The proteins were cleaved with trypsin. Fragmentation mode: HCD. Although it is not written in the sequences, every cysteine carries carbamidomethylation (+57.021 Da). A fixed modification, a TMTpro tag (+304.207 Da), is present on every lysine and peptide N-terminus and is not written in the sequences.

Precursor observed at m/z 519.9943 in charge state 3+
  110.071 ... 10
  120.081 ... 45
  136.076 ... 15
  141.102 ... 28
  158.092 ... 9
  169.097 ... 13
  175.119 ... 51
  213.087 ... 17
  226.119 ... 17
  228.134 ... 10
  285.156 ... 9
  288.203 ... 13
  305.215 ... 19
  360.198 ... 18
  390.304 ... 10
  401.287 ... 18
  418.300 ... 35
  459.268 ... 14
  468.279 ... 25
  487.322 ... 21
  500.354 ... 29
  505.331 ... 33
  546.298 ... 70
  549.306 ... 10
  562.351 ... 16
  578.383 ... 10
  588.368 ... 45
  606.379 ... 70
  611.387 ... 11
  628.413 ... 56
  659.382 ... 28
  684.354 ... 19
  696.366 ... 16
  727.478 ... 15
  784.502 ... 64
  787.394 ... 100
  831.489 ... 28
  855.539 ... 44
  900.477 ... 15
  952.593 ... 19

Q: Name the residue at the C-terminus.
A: R (arginine).

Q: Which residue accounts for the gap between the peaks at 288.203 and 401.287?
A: Observed difference: 113.084. Matching residue: leucine or isoleucine (L/I). Residue mass: 113.084.

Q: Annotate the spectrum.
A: 175.119 -> y1+ +R; 288.203 -> y2+ +L; 401.287 -> y3+ +I; 500.354 -> y4+ +V; 628.413 -> y5+ +Q; 727.478 -> y6+ +V; 784.502 -> y7+ +G; 855.539 -> y8+ +A; 952.593 -> y9+ +P; 418.300 -> b1+ +L; 505.331 -> b2+ +S; 606.379 -> b3+ +T; 831.489 -> b6+ +PAG; 158.092 -> y1-NH3+; 611.387 -> y5-NH3+; 487.322 -> b2-H2O+; 588.368 -> b3-H2O+; 390.304 -> a1+; 578.383 -> a3+; 141.102 -> internal PA-CO; 169.097 -> internal PA; 226.119 -> internal PAG; 228.134 -> internal VQ; 285.156 -> internal GVQ; 305.215 -> cleaved tag

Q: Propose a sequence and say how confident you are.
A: LSTPAGVQVILR (high, 99%)
Further peaks fit a co-eluting peptide: YFGDIISVGQR (3+), giving 360.198 -> y3+; 459.268 -> y4+; 546.298 -> y5+; 659.382 -> y6+; 787.394 -> b4+; 900.477 -> b5+